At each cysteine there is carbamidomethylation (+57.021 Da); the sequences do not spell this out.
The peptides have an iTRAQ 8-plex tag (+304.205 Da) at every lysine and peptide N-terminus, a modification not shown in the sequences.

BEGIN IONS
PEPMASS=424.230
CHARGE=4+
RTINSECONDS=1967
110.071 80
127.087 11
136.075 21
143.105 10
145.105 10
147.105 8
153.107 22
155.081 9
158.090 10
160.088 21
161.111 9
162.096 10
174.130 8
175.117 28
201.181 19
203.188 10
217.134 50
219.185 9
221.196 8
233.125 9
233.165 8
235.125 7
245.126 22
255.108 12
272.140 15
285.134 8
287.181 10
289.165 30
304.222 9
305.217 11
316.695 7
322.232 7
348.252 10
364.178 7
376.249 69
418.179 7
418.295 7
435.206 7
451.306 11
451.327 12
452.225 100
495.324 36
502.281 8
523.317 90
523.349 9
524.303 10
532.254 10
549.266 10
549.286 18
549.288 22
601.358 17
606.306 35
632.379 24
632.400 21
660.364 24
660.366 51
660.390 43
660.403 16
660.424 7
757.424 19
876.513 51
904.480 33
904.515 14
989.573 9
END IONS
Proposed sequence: AFHPFIAGPYNR [secure, 99%]
Explained intensity: 58% | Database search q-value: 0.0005 | Species: Mus musculus | Precursor neutral mass: 1692.891 Da | Residues the ladder does not order: I6-A7
Identified fragments: 110.071 immonium H, 127.087 internal-GP-CO, 136.075 immonium Y, 155.081 internal-GP, 158.090 y1-NH3+, 175.117 y1+, 217.134 internal-PF-CO, 245.126 internal-PF, 272.140 y2-NH3+, 285.134 internal-FH, 289.165 y2+, 348.252 a1+, 376.249 b1+, 435.206 y3-NH3+, 452.225 y3+, 495.324 a2+, 523.317 b2+, 532.254 y4-NH3+, 549.286 y4+, 606.306 y5+, 632.379 a3+, 660.366 b3+, 757.424 b4+, 904.515 b5+

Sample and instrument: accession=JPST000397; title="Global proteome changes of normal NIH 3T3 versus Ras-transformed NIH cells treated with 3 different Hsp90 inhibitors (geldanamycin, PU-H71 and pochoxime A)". The biological material was derived from Mus musculus. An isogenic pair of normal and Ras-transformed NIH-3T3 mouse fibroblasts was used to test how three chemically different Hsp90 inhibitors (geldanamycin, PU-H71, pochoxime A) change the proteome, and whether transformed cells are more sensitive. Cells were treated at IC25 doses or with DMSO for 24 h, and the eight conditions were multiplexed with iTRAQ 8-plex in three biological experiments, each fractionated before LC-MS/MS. Experimental condition: material: cultured fibroblast cells; time: 24 h treatment; medium: DMEM with 10% fetal bovine serum; mixed in run: normal NIH-3T3 and Ras-transformed NIH-3T3 cells treated with vehicle (DMSO), geldanamycin, PU-H71 or pochoxime A. The peptides come from proteins digested with trypsin. Note that the instrument was TripleTOF 5600.